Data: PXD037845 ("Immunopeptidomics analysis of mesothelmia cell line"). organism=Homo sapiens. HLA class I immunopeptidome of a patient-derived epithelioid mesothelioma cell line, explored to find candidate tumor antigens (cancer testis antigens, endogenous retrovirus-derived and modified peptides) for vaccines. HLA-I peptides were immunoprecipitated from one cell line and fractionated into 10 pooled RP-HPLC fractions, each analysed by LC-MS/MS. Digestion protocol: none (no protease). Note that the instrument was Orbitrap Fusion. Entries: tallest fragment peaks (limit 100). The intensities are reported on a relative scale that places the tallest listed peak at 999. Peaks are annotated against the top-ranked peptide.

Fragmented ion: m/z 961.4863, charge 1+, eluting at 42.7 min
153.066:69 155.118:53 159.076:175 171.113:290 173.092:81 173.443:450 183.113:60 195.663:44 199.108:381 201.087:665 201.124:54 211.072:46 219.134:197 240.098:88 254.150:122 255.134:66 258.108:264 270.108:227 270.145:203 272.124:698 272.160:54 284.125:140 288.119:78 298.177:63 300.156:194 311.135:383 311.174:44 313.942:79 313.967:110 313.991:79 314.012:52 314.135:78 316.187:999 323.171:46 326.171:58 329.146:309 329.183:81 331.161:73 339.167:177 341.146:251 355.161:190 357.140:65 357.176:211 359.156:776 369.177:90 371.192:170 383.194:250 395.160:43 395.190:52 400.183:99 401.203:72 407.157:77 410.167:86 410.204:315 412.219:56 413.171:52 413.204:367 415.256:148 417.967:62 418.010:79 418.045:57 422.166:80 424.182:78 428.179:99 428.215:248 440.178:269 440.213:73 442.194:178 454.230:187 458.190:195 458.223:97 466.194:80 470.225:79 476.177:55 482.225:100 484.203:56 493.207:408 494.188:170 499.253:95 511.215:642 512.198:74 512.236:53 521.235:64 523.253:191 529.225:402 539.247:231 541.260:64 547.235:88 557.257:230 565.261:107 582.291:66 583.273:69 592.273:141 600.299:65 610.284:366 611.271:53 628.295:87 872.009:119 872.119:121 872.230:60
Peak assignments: 173.092 a2; 201.087 b2; 201.124 y2-H2O; 219.134 y2; 270.108 internal-EAS-H2O; 272.124 b3; 288.119 internal-EAS; 298.177 y3-H2O; 316.187 y3; 331.161 a4; 359.156 b4; 415.256 y4; 428.179 b5-H2O; 529.225 b6-H2O; 547.235 b6; 628.295 b7-H2O
Peptide call: AEASSTVPTV
Chance of being right: 99%
Formula: C40H68N10O17 | Calculated monoisotopic mass: 960.4764 Da | Precursor mass error: +2.7 ppm | Bonds covered: 6 of 9 | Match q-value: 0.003 | Protein: Mucin-16 (MUC16, Q8WXI7) | Neutral mass: 960.479 Da